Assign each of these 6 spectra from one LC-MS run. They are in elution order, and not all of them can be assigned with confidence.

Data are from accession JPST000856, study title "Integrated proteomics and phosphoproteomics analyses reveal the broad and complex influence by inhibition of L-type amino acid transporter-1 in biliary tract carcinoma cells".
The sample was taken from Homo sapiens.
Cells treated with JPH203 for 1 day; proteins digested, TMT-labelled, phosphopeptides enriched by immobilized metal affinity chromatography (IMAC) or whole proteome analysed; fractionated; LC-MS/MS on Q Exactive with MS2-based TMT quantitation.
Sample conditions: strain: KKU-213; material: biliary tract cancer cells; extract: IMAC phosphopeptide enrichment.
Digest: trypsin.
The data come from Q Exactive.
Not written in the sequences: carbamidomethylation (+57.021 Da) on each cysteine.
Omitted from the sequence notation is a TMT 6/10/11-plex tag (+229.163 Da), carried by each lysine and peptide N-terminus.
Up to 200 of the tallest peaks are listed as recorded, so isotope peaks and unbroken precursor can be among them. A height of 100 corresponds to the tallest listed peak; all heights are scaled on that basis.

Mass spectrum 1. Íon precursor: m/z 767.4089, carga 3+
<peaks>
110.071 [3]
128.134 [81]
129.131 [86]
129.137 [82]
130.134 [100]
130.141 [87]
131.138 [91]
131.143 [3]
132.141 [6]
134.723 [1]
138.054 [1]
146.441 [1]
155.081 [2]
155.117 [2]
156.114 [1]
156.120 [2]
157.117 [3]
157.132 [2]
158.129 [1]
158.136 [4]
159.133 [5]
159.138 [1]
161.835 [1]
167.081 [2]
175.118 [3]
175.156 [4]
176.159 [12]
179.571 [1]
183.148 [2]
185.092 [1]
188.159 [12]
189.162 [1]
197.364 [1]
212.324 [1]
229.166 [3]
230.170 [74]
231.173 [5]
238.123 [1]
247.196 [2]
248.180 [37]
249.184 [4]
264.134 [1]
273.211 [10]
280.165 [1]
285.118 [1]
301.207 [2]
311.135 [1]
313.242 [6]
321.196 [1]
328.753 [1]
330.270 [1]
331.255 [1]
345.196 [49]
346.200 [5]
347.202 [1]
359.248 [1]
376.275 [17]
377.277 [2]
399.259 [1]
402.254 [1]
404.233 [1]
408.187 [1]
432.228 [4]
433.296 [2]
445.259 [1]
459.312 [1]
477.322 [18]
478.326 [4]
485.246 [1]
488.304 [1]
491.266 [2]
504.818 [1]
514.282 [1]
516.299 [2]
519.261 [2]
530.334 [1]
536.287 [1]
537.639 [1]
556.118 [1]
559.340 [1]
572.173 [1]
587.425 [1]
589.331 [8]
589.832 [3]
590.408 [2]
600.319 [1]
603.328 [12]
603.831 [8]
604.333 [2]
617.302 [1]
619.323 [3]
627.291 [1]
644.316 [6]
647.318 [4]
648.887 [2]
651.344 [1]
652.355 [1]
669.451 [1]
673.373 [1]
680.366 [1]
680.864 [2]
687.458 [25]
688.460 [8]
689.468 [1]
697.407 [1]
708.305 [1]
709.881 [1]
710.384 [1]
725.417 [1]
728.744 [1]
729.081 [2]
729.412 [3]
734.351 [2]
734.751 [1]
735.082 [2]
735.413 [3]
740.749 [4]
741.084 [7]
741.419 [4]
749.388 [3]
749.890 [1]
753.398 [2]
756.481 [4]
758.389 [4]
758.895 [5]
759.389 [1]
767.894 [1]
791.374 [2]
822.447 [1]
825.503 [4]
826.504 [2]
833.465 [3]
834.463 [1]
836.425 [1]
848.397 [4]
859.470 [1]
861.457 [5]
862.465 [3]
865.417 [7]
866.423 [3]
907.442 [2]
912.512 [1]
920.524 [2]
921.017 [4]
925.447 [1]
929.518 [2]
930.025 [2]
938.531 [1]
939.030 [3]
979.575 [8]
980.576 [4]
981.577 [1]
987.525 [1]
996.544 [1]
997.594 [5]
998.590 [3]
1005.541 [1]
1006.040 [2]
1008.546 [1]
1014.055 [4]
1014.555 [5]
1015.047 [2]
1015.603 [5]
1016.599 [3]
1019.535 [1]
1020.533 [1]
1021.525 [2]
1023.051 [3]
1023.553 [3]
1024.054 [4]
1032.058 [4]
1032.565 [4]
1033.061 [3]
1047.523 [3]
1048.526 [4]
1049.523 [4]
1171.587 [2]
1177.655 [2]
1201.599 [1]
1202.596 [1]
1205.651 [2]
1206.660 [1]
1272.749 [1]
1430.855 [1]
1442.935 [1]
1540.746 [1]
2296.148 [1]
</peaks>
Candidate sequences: no reliable match

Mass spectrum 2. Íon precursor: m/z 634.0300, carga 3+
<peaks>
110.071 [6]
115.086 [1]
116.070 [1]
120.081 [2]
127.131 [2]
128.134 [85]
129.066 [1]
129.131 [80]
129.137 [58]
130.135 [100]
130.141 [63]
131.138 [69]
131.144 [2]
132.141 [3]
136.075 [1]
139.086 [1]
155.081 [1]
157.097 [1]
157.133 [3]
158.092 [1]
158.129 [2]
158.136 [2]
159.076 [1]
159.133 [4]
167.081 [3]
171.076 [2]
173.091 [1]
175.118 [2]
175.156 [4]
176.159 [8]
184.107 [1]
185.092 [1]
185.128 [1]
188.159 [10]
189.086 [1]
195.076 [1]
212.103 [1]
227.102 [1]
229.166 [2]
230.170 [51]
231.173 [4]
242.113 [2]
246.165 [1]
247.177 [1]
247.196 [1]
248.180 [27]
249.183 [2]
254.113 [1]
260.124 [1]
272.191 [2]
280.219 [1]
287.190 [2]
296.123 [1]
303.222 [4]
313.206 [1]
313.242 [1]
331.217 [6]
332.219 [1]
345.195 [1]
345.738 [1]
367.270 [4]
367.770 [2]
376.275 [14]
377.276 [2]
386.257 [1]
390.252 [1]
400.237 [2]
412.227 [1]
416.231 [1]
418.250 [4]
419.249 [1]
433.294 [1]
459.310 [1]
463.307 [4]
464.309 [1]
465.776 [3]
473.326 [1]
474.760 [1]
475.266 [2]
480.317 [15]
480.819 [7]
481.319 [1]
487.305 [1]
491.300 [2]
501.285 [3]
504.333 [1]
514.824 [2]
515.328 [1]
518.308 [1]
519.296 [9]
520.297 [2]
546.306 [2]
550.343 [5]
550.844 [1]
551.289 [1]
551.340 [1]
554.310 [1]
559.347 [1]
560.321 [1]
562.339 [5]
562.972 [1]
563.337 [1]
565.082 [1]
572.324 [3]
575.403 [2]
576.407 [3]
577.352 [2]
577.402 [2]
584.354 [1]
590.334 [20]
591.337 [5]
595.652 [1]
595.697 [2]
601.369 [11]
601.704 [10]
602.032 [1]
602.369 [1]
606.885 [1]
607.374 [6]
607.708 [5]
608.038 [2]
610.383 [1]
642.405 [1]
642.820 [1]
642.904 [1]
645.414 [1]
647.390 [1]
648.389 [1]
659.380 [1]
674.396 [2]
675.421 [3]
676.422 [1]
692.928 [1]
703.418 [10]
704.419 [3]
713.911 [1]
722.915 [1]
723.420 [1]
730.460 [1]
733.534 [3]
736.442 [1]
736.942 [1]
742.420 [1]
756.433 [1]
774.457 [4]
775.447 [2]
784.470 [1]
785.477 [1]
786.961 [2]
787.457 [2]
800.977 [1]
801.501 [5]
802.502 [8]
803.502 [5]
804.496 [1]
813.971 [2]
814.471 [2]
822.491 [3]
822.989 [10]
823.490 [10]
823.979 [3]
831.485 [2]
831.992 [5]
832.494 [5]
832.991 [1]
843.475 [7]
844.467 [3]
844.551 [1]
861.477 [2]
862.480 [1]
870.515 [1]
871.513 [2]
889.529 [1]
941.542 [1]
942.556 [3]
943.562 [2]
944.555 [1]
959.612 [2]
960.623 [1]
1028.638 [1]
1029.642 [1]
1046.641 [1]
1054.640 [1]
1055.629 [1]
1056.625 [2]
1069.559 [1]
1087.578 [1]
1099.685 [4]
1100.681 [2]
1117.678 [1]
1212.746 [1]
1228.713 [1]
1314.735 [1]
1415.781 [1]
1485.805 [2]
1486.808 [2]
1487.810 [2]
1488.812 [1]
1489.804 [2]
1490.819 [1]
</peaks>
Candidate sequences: {"TSSVGLPSVIPNSTRR": 0.35}
Assigned peaks:
175.118  y1
519.296  y4
843.475  y7
942.556  y8
331.217  b1
418.250  b2
774.457  b6
871.513  b7
158.092  y1-NH3
501.285  y4-H2O
400.237  b2-H2O
756.433  b6-H2O
303.222  a1
390.252  a2
230.170  cleaved tag
127.131  reporter
128.134  reporter
129.131  reporter
129.137  reporter
130.135  reporter
130.141  reporter
131.138  reporter
131.144  reporter
132.141  reporter isotope
231.173  cleaved tag isotope
332.219  b1 isotope
419.249  b2 isotope
520.297  y4 isotope
943.562  y8 isotope

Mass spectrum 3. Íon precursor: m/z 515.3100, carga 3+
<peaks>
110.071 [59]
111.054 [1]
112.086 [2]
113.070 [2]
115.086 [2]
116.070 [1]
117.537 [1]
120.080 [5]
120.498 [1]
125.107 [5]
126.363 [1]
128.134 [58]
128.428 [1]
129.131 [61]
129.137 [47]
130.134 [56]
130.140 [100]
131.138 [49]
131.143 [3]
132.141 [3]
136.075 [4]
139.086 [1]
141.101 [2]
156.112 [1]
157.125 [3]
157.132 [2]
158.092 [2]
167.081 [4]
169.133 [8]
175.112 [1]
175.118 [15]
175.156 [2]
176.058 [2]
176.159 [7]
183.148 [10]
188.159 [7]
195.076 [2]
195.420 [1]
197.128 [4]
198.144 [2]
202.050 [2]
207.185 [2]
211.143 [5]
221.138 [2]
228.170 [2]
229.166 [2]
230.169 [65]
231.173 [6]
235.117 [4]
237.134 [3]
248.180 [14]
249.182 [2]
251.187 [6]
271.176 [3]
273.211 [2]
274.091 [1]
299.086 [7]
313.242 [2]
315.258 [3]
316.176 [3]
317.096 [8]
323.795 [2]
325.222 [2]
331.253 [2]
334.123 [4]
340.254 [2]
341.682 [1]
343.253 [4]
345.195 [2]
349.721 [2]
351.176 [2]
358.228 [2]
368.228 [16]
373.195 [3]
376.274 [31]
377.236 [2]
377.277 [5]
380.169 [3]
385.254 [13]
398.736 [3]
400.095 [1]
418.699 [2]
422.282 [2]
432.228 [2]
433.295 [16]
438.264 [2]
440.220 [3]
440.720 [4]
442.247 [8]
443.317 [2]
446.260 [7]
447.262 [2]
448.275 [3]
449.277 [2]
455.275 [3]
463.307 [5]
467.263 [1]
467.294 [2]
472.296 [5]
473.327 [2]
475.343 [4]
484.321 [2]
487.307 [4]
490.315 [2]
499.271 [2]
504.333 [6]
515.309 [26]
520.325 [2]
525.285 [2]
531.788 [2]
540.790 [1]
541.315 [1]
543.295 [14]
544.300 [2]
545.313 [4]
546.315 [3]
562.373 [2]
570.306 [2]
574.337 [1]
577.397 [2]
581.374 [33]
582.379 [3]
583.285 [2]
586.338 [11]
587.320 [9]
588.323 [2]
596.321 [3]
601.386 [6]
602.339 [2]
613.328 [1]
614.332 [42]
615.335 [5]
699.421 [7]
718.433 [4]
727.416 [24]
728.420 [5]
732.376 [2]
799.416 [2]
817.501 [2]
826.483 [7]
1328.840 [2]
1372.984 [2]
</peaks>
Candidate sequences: {"FLIDSIYSK": 0.30}
Assigned peaks:
376.274  y1
463.307  y2
826.483  y5
377.236  b1
490.315  b2
718.433  b4
515.309  precursor+++
120.080  F immonium
136.075  Y immonium
230.169  cleaved tag
128.134  reporter
129.131  reporter
129.137  reporter
130.134  reporter
130.140  reporter
131.138  reporter
131.143  reporter
132.141  reporter isotope
231.173  cleaved tag isotope
377.277  y1 isotope

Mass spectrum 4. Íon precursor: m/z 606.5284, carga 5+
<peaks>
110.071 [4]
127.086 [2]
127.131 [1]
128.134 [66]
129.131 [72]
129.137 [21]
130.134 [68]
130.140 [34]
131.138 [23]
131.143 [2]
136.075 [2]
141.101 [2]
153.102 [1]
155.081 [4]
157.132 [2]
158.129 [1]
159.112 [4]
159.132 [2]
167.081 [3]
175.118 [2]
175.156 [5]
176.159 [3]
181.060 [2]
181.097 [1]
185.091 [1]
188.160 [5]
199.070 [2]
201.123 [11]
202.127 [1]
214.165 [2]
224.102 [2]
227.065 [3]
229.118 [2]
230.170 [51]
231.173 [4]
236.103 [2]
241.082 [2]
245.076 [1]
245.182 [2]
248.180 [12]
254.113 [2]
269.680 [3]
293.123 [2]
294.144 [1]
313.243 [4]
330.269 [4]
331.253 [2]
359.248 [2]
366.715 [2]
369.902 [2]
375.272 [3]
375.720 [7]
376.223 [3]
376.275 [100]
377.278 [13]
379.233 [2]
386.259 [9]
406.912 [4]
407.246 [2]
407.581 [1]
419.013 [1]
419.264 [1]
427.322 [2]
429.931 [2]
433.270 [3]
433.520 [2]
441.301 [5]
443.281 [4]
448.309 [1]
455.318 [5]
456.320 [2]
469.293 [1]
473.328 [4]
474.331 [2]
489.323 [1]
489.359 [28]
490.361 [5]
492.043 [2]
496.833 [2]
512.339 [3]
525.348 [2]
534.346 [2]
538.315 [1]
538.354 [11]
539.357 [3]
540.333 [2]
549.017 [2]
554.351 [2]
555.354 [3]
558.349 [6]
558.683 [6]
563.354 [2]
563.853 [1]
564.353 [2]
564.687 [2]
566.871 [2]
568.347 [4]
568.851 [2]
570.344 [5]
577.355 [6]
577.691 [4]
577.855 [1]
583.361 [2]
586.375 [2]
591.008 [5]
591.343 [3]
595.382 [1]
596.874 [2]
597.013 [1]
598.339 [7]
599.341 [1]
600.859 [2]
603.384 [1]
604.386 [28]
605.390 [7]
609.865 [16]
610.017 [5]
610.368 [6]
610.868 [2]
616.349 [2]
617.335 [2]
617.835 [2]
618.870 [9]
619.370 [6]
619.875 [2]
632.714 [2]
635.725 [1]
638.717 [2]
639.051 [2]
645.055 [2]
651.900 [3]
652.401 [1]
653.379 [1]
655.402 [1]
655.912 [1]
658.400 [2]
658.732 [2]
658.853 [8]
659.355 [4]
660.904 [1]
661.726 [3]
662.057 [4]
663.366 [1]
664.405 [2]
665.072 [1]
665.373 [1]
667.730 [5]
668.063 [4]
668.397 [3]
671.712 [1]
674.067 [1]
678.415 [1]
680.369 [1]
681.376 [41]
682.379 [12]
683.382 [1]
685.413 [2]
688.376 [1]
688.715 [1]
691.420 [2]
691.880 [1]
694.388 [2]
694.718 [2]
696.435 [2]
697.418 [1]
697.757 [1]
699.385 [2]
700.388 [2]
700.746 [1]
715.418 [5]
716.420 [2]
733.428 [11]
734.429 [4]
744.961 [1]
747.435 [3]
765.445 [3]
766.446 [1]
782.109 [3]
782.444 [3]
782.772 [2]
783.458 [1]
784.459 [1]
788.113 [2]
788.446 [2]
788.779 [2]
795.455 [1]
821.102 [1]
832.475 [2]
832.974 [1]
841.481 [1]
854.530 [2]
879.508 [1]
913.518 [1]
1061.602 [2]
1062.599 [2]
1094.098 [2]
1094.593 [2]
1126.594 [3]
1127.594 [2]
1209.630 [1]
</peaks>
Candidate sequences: not identified

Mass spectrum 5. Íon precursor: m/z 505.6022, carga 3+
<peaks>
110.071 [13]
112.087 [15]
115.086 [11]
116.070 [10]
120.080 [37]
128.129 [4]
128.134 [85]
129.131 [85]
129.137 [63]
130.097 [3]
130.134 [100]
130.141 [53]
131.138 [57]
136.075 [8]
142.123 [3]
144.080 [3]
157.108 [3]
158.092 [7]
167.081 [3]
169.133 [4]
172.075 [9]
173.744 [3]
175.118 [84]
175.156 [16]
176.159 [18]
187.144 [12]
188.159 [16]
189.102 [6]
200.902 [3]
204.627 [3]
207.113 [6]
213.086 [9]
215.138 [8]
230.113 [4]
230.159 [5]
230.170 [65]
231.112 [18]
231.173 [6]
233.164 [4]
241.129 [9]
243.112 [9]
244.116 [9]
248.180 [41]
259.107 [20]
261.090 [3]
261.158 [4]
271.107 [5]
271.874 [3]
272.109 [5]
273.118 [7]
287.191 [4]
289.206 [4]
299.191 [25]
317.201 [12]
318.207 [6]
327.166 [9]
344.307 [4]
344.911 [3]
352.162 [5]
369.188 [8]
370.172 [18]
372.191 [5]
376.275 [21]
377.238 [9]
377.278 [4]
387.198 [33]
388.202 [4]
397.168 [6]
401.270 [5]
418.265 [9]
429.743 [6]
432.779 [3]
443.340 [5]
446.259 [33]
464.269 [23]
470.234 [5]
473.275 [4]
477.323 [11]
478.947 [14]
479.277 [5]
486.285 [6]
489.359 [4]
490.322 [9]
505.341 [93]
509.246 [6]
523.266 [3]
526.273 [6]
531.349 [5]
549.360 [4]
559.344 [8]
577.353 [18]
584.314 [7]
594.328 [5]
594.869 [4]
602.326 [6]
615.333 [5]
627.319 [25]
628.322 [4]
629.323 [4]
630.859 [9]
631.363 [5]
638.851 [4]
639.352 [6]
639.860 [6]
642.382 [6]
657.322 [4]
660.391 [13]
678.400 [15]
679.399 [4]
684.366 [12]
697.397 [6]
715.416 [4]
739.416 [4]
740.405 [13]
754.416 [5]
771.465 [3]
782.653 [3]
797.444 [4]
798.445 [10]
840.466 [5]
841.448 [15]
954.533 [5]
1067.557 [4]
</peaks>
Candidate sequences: none found

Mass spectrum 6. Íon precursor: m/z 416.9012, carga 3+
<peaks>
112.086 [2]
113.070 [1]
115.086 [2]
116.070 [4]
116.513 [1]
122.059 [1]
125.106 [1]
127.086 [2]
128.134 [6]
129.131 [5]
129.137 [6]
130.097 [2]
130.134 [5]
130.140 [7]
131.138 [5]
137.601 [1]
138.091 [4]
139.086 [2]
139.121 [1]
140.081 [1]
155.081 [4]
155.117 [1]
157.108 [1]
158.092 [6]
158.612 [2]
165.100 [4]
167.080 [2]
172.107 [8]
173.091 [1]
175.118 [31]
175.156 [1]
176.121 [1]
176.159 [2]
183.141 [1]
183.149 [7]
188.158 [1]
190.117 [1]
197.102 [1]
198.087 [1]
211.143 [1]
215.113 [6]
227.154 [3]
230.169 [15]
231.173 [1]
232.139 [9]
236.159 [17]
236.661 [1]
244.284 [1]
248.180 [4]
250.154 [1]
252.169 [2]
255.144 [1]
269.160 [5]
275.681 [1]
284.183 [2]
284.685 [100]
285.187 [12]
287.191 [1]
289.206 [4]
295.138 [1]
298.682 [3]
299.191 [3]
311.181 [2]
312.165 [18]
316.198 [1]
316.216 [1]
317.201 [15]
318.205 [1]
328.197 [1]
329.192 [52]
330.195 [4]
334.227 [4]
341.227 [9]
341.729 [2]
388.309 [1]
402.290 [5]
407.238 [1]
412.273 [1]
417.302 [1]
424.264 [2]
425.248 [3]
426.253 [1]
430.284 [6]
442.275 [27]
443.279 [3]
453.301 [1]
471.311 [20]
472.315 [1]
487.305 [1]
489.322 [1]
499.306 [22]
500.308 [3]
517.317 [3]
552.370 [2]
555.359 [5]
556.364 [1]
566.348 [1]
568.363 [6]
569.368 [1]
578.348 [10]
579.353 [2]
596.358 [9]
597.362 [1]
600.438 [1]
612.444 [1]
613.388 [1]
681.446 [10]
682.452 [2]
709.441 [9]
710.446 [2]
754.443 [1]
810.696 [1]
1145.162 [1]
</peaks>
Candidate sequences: {"GDPGPPGIPGR": 0.90}
Modified residues: only the fixed ones
Molecular formula: C52[13C]4H90N15[15N]O16
Theoretical neutral mass: 1247.6825 Da
Bonds covered: 6 of 10
Protein: Collagen alpha-1(III) chain (COL3A1, P02461)
Order taken from the database: D2-P6
Assigned peaks:
175.118  y1
232.139  y2
329.192  y3
165.100  y3++
442.275  y4
250.154  y5++
287.191  b1
157.108  y1-H2O
158.092  y1-NH3
215.113  y2-NH3
311.181  y3-H2O
312.165  y3-NH3
424.264  y4-H2O
425.248  y4-NH3
112.086  R-NH3 immonium
230.169  cleaved tag
128.134  reporter
129.131  reporter
129.137  reporter
130.134  reporter
130.140  reporter
131.138  reporter
176.121  y1 isotope
231.173  cleaved tag isotope
330.195  y3 isotope
426.253  y4-NH3 isotope
443.279  y4 isotope